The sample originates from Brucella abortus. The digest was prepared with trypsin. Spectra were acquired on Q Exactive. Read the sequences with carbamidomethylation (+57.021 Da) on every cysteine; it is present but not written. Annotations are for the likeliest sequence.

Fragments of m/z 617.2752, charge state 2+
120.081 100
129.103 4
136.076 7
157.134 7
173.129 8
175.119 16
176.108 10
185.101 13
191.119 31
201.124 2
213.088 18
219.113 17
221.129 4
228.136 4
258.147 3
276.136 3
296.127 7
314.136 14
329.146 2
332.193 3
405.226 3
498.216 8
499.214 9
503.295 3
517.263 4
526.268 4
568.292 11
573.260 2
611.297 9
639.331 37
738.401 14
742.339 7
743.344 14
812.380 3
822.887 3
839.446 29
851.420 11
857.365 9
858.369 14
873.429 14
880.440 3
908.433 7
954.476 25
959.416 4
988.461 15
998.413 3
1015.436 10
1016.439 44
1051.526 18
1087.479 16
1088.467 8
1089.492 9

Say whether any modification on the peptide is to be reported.
No, none.

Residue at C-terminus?
Arginine, symbol R.

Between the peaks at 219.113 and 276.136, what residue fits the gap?
Measured gap 57.023 versus residue mass 57.021: a match to glycine (G).

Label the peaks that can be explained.
120.08 imm F, 191.12 a2, 219.11 b2, 175.12 y1, 1015.44 y8, 499.21 y8-H2O(2+), 611.30 y4, 857.37 y6, 498.22 y3, 742.34 y5, 136.08 imm Y, 998.41 y8-NH3, 276.14 b3

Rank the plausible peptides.
FAGTDMLCYR - 0.99

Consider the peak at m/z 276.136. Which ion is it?
Ion: b3. m/z: 276.136. Corresponds to the first 3 residues (FAG), charge 1+.

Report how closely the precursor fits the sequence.
The mass error is +3.3 ppm, as the calculated m/z is 617.2732.

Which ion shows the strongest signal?
mz=120.081; ion=imm F; description=the immonium ion of phenylalanine

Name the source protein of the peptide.
ATP12 ATPase (BruAb1_1008, Q57DC6), residues 119 to 128.